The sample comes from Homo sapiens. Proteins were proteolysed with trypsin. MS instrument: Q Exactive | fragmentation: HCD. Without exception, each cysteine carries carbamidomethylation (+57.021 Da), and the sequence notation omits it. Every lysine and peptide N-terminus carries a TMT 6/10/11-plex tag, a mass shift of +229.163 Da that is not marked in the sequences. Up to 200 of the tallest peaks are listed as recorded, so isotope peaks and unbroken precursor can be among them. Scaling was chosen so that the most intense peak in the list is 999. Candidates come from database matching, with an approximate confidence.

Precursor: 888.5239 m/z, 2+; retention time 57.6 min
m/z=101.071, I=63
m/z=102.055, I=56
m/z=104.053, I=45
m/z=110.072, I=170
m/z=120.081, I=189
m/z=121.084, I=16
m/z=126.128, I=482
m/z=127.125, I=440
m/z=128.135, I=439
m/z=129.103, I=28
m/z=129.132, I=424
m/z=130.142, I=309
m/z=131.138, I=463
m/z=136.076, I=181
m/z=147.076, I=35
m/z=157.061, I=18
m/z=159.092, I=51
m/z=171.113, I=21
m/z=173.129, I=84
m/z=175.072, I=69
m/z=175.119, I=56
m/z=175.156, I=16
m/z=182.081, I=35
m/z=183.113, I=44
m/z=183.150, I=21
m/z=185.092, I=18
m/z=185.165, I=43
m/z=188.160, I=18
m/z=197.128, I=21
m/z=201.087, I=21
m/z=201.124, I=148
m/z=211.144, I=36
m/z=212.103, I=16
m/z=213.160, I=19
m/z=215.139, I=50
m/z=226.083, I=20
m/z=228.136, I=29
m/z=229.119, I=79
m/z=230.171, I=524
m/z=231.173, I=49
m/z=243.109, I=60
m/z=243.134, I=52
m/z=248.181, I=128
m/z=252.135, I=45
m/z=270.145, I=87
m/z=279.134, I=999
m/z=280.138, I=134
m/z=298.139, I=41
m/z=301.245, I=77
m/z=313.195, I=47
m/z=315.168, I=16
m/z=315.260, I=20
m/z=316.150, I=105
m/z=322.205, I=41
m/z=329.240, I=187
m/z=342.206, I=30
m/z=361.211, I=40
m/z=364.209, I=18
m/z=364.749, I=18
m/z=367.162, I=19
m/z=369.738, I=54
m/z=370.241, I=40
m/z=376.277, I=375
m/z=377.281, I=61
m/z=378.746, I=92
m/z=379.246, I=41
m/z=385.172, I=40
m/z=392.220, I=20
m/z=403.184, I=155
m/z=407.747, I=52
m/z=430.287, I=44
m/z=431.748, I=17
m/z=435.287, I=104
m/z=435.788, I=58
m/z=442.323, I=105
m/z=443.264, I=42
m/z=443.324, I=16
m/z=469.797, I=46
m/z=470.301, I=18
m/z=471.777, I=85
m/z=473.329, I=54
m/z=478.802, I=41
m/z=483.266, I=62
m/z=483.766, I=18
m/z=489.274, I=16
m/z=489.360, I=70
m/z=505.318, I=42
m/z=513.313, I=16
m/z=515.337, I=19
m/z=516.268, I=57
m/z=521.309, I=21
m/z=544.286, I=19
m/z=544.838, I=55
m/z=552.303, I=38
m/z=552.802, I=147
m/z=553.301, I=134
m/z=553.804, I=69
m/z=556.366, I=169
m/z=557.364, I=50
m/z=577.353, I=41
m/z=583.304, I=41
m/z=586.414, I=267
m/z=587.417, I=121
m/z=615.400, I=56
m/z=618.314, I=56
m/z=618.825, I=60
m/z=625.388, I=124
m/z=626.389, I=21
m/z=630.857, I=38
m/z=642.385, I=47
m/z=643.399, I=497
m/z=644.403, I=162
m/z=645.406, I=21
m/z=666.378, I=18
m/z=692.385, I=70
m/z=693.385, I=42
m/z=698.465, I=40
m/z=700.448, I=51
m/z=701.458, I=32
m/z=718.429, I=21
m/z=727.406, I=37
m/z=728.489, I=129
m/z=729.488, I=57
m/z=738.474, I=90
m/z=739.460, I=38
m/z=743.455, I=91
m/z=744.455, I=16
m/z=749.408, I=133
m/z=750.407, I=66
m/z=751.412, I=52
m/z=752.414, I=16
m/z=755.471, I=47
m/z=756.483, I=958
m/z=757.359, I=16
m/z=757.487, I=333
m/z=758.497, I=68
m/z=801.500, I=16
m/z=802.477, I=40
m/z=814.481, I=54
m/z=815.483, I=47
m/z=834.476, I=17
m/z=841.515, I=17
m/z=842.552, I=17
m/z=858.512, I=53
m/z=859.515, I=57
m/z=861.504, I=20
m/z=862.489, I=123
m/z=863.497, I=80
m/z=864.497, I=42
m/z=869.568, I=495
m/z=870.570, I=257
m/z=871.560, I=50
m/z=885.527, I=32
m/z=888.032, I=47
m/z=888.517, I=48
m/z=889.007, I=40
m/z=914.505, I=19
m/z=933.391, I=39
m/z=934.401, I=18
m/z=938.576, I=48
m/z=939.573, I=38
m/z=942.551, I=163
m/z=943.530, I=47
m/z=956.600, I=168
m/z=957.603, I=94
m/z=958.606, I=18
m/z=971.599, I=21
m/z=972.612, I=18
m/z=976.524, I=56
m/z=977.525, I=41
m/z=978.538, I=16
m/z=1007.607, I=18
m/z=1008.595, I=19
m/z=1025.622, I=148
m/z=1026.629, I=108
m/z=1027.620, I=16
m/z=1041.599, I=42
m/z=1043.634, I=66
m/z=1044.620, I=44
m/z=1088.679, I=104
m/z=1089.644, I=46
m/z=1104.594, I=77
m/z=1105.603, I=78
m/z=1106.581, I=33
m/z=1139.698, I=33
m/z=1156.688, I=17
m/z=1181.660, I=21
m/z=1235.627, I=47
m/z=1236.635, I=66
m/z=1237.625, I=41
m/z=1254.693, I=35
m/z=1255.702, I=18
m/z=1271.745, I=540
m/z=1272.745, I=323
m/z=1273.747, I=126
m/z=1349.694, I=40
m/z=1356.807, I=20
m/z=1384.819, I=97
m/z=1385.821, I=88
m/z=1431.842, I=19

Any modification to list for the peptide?
None to report.

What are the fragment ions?
182.081 → y1 +Y
279.134 → y2 +P
392.220 → y3 +L
329.240 → b1 +V
442.323 → b2 +L
556.366 → b3 +N
643.399 → b4 +S
756.483 → b5 +I
869.568 → b6 +I
956.600 → b7 +S
1043.634 → b8 +S
1271.745 → b10 +LD
1384.819 → b11 +L
625.388 → b4-H2O
738.474 → b5-H2O
739.460 → b5-NH3
1025.622 → b8-H2O
1139.698 → b9-NH3
301.245 → a1
615.400 → a4
728.489 → a5
147.076 → internal-SS-CO
157.061 → internal-SS-H2O
173.129 → internal-SI-CO
175.072 → internal-SS
183.113 → internal-SI-H2O
183.150 → internal-LP-CO
201.124 → internal-SI
211.144 → internal-LP
228.136 → internal-LN
229.119 → internal-LD
298.139 → internal-SLD-H2O
315.168 → internal-LNS
316.150 → internal-SLD
342.206 → internal-LDL
403.184 → internal-SSLD
136.076 → immonium Y
230.171 → intact tag
126.128 → tag reporter
127.125 → tag reporter
128.135 → tag reporter
129.132 → tag reporter
130.142 → tag reporter
131.138 → tag reporter
231.173 → intact tag 13C
280.138 → y2 13C
443.324 → b2 13C
626.389 → b4-H2O 13C
644.403 → b4 13C
645.406 → b4 13C2
729.488 → a5 13C
757.487 → b5 13C
758.497 → b5 13C2
870.570 → b6 13C
957.603 → b7 13C
958.606 → b7 13C2
1026.629 → b8-H2O 13C
1272.745 → b10 13C
1273.747 → b10 13C2
1385.821 → b11 13C

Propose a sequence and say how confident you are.
VLNSIISSLDLLPY [99%]

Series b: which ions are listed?
b1, b2, b3, b4, b5, b6, b7, b8, b10 and b11.

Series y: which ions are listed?
y1, y2 and y3.

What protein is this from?
Ras GTPase-activating-like protein IQGAP2 (IQGAP2, Q13576), residues 1058 to 1071.

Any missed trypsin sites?
None.